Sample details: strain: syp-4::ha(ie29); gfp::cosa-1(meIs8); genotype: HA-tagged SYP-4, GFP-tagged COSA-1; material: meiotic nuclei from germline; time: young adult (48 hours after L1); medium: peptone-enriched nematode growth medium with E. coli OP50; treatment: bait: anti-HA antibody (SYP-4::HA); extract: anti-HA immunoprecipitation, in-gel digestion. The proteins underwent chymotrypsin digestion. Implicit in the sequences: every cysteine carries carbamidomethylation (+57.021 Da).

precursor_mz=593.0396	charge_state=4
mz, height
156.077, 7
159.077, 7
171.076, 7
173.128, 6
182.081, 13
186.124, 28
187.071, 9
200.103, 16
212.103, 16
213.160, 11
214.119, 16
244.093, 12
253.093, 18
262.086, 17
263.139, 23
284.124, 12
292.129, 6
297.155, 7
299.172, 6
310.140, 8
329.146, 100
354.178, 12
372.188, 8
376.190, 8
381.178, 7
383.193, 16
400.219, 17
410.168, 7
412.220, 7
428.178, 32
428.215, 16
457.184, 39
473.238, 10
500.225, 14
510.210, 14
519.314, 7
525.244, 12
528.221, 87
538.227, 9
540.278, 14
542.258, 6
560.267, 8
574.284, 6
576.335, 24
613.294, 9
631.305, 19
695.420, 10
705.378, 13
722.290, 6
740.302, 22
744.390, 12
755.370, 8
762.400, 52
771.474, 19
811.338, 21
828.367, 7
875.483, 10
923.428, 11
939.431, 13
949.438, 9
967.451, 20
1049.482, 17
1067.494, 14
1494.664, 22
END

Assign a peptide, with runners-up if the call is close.
HN[Deamidated]GFAPDAKQPNTDLGEGKTSAL
Confidence: confident, 98%

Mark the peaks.
| m/z | ion |
|---|---|
| 528.22 | b5 |
| 762.40 | y8 |
| 457.18 | b4 |
| 428.18 | internal-PNTD |
| 576.34 | y6 |
| 740.30 | b7 |
| 1494.66 | b14 |
| 811.34 | b8 |
| 253.09 | b2 |
| 1049.48 | b10-H2O |
| 500.23 | a5 |
| 540.28 | internal-PDAKQ |
| 1067.49 | b10 |
| 510.21 | b5-H2O |
| 705.38 | y7 |
| 939.43 | b9 |
| 525.24 | b10-H2O++ |
| 284.12 | internal-APD |
| 244.09 | internal-GEG |
| 744.39 | y8-H2O |
| 875.48 | y9 |
| 372.19 | internal-GEGK |
| 412.22 | internal-PDAK |
| 519.31 | y5 |
| 722.29 | b7-H2O |